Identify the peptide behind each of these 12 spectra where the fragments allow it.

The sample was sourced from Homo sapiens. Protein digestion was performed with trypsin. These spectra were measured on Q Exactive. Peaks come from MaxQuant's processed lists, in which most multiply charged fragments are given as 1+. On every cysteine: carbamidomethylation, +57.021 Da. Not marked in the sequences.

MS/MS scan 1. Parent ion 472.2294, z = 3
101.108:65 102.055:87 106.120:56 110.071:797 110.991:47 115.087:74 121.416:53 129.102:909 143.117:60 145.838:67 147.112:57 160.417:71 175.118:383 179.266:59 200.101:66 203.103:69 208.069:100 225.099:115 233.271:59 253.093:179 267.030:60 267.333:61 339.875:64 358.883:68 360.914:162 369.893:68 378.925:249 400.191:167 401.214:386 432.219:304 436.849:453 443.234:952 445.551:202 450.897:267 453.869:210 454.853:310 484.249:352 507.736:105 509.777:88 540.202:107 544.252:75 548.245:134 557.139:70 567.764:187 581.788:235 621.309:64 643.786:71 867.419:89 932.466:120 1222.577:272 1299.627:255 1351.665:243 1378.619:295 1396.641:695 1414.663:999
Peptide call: KAQDSSLHM(ox)PER - 90%
Mods: oxidation on M9; Neutral mass: 1413.666 Da
Fragment annotation: 101.108 [a1], 102.055 [imm(E)], 110.071 [imm(H)], 175.118 [y1], 401.214 [y3], 450.897 [p-CH4SO+++], 484.249 [y4-CH4SO], 507.736 [b9++], 544.252 [y9++], 548.245 [y4], 621.309 [y5-CH4SO], 643.786 [y11++], 867.419 [b8], 1222.577 [y11-CH4SO], 1414.663 [p]

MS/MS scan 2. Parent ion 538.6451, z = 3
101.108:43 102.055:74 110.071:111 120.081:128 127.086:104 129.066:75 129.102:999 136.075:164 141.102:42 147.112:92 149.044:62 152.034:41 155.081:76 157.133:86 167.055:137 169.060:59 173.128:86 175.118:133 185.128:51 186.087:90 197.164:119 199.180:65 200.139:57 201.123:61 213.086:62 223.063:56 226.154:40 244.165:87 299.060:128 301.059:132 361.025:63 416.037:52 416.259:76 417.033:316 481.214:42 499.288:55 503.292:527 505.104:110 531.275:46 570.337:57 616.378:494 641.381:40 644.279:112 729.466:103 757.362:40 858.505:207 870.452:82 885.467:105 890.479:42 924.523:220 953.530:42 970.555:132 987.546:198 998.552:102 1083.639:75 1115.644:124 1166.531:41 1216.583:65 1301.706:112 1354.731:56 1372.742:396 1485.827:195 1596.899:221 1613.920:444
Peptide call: KLAGEKEELLSQIR - 99%
Mods: none; Neutral mass: 1612.913 Da
Fragment annotation: 101.108 [a1], 102.055 [imm(E)], 175.118 [y1], 416.259 [y3], 499.288 [b5], 503.292 [y4], 616.378 [y5], 729.466 [y6], 858.505 [y7], 885.467 [b8], 970.555 [a9], 987.546 [y8], 998.552 [b9], 1115.644 [y9], 1301.706 [y11], 1354.731 [y12-H2O], 1372.742 [y12], 1485.827 [y13], 1613.920 [p]

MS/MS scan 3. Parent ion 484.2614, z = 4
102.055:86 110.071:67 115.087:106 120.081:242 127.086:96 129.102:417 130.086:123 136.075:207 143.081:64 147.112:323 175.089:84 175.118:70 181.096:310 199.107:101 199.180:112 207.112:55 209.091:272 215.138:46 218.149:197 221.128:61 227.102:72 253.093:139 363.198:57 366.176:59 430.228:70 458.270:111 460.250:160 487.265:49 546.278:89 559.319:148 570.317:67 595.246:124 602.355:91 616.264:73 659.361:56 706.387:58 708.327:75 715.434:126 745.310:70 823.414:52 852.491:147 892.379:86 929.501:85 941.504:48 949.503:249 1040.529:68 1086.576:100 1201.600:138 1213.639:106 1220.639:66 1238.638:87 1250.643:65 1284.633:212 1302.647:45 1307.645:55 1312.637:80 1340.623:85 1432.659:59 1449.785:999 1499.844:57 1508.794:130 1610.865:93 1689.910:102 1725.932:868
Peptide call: (pyro)-QPPESLKLEAGDKKPDAK - 90%
Mods: cyclisation to pyroglutamate on the N-terminus; Neutral mass: 1933.016 Da
Fragment annotation: 102.055 [imm(E)], 129.102 [y1-H2O], 130.086 [y1-NH3], 147.112 [y1], 181.096 [a2], 209.091 [b2], 218.149 [y2], 430.228 [y4], 929.501 [y9], 1040.529 [y10-H2O], 1499.844 [y14], 1610.865 [y15-H2O], 1725.932 [y16]

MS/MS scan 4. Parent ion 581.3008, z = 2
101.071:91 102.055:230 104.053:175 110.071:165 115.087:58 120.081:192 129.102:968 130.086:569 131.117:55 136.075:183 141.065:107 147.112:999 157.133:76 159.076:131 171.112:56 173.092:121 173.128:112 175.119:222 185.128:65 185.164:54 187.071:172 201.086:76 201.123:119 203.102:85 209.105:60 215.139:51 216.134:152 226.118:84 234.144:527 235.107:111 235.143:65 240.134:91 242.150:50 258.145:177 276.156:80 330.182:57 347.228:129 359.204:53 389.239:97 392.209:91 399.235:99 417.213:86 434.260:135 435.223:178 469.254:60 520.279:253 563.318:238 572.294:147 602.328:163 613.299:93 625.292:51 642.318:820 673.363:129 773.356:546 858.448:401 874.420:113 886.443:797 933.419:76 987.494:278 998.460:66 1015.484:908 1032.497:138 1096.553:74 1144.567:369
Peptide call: RIEQDMLEK - 99%
Mods: none; Neutral mass: 1160.587 Da
Fragment annotation: 101.071 [imm(Q)], 102.055 [imm(E)], 104.053 [imm(M)], 129.102 [y1-H2O], 130.086 [y1-NH3], 147.112 [y1], 258.145 [y2-H2O], 276.156 [y2], 389.239 [y3], 399.235 [b3], 520.279 [y4], 572.294 [p-H2O++], 625.292 [b5-NH3], 642.318 [b5], 773.356 [b6], 858.448 [a7], 886.443 [b7], 987.494 [a8], 998.460 [b8-NH3], 1015.484 [b8]

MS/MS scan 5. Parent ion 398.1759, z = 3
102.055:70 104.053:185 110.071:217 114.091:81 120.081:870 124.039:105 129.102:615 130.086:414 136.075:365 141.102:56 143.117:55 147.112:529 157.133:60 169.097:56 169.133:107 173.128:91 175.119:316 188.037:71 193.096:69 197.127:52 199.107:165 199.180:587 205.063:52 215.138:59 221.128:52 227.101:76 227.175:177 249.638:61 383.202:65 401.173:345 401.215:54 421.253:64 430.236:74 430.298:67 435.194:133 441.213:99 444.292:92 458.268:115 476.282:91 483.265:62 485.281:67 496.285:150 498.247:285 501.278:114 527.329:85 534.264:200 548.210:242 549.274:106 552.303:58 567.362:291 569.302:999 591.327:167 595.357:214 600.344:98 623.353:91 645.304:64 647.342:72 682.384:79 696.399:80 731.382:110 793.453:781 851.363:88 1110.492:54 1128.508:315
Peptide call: DREM(ox)FGYMK - 99%
Mods: oxidation on M4; Neutral mass: 1191.506 Da
Fragment annotation: 102.055 [imm(E)], 104.053 [imm(M)], 120.081 [imm(F)], 129.102 [y1-H2O], 130.086 [y1-NH3], 136.075 [imm(Y)], 147.112 [y1], 401.173 [b3], 441.213 [y3], 548.210 [b4], 645.304 [y5], 851.363 [b7-CH4SO]

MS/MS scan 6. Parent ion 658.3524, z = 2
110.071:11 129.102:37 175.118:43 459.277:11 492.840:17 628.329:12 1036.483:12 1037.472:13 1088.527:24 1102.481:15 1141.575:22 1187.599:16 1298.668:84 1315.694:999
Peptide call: KVLEEEEQRR - 90%
Mods: none; Neutral mass: 1314.690 Da
Fragment annotation: 175.118 [y1], 459.277 [y3], 1088.527 [y8], 1141.575 [b9], 1187.599 [y9], 1315.694 [p]

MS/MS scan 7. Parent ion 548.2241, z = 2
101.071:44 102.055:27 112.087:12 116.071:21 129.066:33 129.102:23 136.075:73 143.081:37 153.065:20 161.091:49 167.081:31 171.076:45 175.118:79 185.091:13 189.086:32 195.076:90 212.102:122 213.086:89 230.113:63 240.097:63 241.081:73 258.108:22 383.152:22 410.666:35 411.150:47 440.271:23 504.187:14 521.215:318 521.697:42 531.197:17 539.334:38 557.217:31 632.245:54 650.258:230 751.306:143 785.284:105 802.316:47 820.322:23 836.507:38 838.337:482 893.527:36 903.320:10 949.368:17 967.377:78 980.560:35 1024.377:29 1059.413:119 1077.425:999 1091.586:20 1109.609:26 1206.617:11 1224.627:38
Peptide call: QESENSCNK - 90%
Mods: only the fixed ones; Neutral mass: 1094.434 Da
Fragment annotation: 101.071 [a1], 102.055 [imm(E)], 129.102 [y1-H2O], 230.113 [a2], 240.097 [b2-H2O], 241.081 [b2-NH3], 258.108 [b2], 410.666 [y7-H2O++], 751.306 [y6], 820.322 [y7-H2O], 838.337 [y7], 949.368 [y8-H2O], 967.377 [y8]

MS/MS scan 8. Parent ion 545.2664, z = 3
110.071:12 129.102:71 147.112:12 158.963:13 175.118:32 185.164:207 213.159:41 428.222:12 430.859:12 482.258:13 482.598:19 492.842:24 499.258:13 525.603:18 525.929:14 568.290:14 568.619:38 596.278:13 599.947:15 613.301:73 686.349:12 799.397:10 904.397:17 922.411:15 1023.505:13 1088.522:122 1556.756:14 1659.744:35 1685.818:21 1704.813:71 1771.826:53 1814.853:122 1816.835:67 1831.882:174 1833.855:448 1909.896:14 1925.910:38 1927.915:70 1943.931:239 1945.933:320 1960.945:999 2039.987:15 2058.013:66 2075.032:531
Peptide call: KITEESM(ox)SVNASHGK - 90%
Mods: oxidation on M7; Neutral mass: 1632.777 Da
Fragment annotation: 110.071 [imm(H)], 129.102 [y1-H2O], 147.112 [y1], 428.222 [y4], 499.258 [y5], 596.278 [y6-NH3], 613.301 [y6], 799.397 [y8], 904.397 [b8-H2O], 922.411 [b8]

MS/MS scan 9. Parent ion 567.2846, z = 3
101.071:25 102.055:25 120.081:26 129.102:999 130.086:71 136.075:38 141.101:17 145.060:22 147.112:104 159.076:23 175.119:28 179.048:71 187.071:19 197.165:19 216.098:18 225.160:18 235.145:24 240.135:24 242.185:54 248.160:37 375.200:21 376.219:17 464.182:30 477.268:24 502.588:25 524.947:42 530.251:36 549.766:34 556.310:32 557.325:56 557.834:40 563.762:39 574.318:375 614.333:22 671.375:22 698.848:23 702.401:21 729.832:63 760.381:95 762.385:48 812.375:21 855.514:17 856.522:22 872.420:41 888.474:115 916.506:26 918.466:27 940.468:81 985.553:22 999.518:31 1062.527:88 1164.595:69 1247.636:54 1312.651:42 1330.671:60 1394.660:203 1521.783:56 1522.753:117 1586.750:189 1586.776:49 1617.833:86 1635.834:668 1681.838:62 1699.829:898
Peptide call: LKM(ox)M(ox)FEKGEPTQTK - 99%
Mods: oxidation on M3 and oxidation on M4; Neutral mass: 1698.832 Da
Fragment annotation: 101.071 [imm(Q)], 102.055 [imm(E)], 120.081 [imm(F)], 129.102 [y1-H2O], 130.086 [y1-NH3], 147.112 [y1], 225.160 [b2-NH3], 242.185 [b2], 248.160 [y2], 376.219 [y3], 477.268 [y4], 556.310 [y5-H2O], 563.762 [b9++], 574.318 [y5], 729.832 [y12++], 760.381 [y7], 812.375 [b6], 888.474 [y8], 940.468 [b7], 999.518 [y9-H2O], 1062.527 [b9-CH4SO], 1164.595 [y10], 1394.660 [y12-CH4SO], 1522.753 [y13-CH4SO], 1586.750 [y13], 1699.829 [p]

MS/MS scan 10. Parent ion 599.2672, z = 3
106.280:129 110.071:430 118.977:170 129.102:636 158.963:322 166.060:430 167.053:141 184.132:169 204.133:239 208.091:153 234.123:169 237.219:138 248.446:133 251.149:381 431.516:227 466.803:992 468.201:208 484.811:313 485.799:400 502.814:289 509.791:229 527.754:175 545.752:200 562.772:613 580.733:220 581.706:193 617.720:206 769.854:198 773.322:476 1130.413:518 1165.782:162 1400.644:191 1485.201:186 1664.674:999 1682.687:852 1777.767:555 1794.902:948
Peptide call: IHTGEKPHECNECGK - 90%
Mods: only the fixed ones; Neutral mass: 1794.780 Da
Fragment annotation: 110.071 [imm(H)], 129.102 [y1-H2O], 204.133 [y2], 251.149 [b2], 773.322 [y13++], 1130.413 [y9], 1664.674 [y14-H2O], 1682.687 [y14]

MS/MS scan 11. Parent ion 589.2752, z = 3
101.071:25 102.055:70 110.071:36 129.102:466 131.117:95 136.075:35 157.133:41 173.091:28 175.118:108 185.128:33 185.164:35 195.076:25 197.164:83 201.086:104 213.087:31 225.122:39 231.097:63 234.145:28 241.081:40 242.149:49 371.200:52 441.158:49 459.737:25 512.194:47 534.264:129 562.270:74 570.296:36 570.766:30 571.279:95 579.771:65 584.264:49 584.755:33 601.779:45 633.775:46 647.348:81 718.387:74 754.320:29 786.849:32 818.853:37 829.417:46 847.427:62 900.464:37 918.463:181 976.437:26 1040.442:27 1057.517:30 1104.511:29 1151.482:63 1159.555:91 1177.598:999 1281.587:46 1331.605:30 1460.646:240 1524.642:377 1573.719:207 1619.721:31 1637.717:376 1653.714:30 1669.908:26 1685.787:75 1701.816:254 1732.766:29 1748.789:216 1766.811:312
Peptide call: KIEEVRDAM(ox)ENEMR - 75%; KIEEVRDAMENEM(ox)R - 10%; other - 15%
Neutral mass: 1764.804 Da
Fragment annotation (first sequence): 102.055 [imm(E)], 175.118 [y1], 371.200 [int. VRD], 601.779 [y10-CH4SO++], 633.775 [y10++], 754.320 [y12-NH3++], 1331.605 [b11], 1460.646 [b12], 1524.642 [y12], 1573.719 [b13-H2O], 1619.721 [y13-H2O], 1637.717 [y13]

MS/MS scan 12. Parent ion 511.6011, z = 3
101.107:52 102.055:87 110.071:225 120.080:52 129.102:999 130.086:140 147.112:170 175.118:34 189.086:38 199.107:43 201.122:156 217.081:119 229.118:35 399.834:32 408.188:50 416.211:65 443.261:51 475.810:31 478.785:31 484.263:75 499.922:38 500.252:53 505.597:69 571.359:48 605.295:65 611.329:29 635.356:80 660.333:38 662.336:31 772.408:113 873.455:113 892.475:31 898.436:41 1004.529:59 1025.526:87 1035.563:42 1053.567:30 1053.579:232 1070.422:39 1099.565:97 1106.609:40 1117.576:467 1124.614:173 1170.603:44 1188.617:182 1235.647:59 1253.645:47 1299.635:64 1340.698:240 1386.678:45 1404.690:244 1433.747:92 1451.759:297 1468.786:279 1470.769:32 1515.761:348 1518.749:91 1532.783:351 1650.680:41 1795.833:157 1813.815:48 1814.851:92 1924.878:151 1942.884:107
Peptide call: KSEAPFTHKVNM(ox)K - 99%
Mods: oxidation on M12; Neutral mass: 1531.781 Da
Fragment annotation: 101.107 [a1], 102.055 [imm(E)], 110.071 [imm(H)], 120.080 [imm(F)], 129.102 [y1-H2O], 130.086 [y1-NH3], 147.112 [y1], 199.107 [b2-NH3], 408.188 [y3], 416.211 [b4], 443.261 [y4-CH4SO], 505.597 [p-H2O+++], 611.329 [int. PFTHK], 635.356 [y5], 660.333 [b6], 772.408 [y6], 873.455 [y7], 898.436 [b8], 1053.579 [y9-CH4SO], 1099.565 [y9-H2O], 1117.576 [y9], 1124.614 [y10-CH4SO], 1170.603 [y10-H2O], 1188.617 [y10], 1299.635 [y11-H2O], 1386.678 [b12], 1404.690 [y12], 1532.783 [p]